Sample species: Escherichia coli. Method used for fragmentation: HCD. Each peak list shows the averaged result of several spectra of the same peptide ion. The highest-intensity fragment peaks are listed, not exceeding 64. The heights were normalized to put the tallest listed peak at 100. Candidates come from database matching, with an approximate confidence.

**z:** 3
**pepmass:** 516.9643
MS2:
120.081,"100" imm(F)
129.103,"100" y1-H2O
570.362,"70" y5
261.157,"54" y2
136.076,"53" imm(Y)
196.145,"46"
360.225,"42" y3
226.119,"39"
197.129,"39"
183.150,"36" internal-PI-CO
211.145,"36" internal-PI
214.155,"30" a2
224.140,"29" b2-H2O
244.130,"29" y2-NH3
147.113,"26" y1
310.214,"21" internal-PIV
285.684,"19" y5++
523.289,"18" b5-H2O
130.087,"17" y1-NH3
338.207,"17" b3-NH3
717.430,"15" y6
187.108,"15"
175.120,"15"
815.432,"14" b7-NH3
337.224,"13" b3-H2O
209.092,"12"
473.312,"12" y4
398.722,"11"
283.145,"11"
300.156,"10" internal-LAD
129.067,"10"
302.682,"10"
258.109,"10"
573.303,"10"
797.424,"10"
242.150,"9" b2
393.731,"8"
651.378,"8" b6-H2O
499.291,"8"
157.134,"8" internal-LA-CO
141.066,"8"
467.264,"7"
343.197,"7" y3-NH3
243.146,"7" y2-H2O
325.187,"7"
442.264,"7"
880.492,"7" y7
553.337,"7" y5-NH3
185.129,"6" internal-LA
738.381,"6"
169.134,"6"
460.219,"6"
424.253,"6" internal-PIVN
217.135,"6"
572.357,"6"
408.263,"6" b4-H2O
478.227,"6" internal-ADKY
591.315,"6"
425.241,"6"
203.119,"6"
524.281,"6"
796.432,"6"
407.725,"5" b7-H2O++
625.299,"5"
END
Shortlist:
1. QLLADKYFPIVNK (99%)